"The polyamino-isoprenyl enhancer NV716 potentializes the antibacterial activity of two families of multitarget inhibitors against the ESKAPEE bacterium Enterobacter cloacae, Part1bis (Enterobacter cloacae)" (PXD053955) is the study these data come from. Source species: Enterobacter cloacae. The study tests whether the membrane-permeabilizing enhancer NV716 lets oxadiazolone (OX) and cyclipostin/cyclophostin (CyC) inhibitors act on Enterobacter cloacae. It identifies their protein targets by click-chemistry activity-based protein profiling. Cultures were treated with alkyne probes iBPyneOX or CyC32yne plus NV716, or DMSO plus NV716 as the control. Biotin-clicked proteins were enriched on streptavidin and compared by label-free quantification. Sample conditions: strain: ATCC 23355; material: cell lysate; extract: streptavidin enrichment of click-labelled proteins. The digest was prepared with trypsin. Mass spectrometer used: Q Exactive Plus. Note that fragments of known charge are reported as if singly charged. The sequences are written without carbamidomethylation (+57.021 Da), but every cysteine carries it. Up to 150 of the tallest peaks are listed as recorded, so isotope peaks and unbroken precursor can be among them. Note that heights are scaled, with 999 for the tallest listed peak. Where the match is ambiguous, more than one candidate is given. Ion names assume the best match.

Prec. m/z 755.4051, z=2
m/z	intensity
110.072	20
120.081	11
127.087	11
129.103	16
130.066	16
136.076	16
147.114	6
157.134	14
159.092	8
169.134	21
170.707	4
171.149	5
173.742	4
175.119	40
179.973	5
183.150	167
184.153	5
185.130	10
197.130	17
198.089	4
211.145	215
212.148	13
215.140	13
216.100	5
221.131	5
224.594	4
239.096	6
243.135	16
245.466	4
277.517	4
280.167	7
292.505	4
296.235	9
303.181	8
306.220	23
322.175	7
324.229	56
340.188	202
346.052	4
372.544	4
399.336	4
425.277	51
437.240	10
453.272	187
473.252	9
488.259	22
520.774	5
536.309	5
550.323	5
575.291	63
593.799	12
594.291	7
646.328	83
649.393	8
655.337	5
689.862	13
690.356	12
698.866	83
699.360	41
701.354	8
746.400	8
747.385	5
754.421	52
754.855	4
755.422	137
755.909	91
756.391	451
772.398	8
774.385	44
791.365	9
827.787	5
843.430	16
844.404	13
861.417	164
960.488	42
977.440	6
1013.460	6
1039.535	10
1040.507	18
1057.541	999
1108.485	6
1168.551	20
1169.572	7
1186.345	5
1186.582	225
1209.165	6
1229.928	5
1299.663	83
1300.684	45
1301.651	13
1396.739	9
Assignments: y1 at 175.119 | y2 at 303.181 | y4 at 488.259 | y5 at 575.291 | y6 at 646.328 | y7 at 774.385 | y8 at 861.417 | y9 at 960.488 | y10 at 1057.541 | y11 at 1186.582 | y11++ at 593.799 | y12 at 1299.663 | y13++ at 698.866 | b2 at 211.145 | b3 at 324.229 | b4 at 453.272 | b5 at 550.323 | b6 at 649.393 | y10-H2O at 1039.535 | y10-NH3 at 1040.507 | y13-H2O++ at 689.862 | b3-H2O at 306.220 | a2 at 183.150 | a3 at 296.235 | a4 at 425.277 | precursor-H2O++ at 746.400 | int PV-CO at 169.134 | int PV at 197.130 | int SQ-H2O at 198.089 | int IE-CO at 215.140 | int SQ at 216.100 | int IE at 243.135 | int PIE-H2O at 322.175 | int PIE at 340.188 | int PIEP at 437.240 | int PIEPV at 536.309 | a2 isotope at 184.153 | b2 isotope at 212.148
Proposed peptide: LPIEPVSQASANQR (99%)
Modifications: none; Formula: C64H108N20O22; Calculated monoisotopic mass: 1508.7947 Da; Bond coverage: 12 of 13; Neutral mass: 1508.796 Da; Order taken from the database: A11-N12